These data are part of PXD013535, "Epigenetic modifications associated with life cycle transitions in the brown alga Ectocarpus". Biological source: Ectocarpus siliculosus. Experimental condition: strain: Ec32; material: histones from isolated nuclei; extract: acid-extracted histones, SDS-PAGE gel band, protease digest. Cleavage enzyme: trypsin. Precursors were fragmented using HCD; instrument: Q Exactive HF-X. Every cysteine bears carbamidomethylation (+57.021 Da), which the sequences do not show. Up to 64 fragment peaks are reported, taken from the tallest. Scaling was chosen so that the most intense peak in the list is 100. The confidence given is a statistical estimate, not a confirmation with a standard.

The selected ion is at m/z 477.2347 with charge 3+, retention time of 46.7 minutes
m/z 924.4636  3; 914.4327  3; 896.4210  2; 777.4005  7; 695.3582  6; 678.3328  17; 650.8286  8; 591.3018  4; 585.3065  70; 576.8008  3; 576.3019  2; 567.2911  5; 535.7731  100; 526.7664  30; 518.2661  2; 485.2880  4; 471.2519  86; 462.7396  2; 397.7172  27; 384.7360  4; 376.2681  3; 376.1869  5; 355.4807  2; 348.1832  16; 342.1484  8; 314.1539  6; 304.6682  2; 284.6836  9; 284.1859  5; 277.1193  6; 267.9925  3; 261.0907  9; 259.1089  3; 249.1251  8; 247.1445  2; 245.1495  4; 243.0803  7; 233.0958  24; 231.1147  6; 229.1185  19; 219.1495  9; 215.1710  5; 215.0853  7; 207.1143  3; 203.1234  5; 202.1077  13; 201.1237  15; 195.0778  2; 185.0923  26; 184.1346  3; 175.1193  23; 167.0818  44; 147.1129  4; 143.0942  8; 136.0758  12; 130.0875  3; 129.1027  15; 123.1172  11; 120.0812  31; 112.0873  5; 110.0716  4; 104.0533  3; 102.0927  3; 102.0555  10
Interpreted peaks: a(1) = 102.0555; imm. M = 104.0533; imm. R-NH3 = 112.0873; imm. F = 120.0812; imm. Y = 136.0758; y(1) = 175.1193; internal-VE-CO = 201.1237; internal-MV-CO = 203.1234; internal-FV-CO = 219.1495; internal-VE = 229.1185; internal-MV = 231.1147; a(2) = 233.0958; b(2)-H2O = 243.0803; internal-FV = 247.1445; internal-EF-CO = 249.1251; internal-EF-H2O = 259.1089; b(2) = 261.0907; internal-EF = 277.1193; y(4)^2+ = 304.6682; b(3)-H2O = 342.1484; y(5)^2+ = 348.1832; internal-VEF = 376.1869; y(6)^2+ = 397.7172; y(7)-NH3^2+ = 462.7396; y(7)^2+ = 471.2519; y(8)-H2O^2+ = 526.7664; y(8)^2+ = 535.7731; y(9)-H2O^2+ = 576.3019; y(9)-H2O^2+ 13C = 576.8008; y(9)^2+ = 585.3065; y(4)-NH3 = 591.3018; y(10)^2+ = 650.8286; y(5)-NH3 = 678.3328; y(5) = 695.3582; y(6)-NH3 = 777.4005; y(7)-NH3 = 924.4636
Top candidate: EMVEFVSNYRR, 99%
Elemental formula: C62H96N18O19S
Monoisotopic mass: 1428.6820 Da
Mass error: +0.2 ppm
Matched intensity: 74%
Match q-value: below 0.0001
Protein: Photosystem II 11 kDa protein (PSB, D8LJ72)
Residues: 140-150
Observed mass: 1428.682 Da
Order not shown by the fragments: N8-R10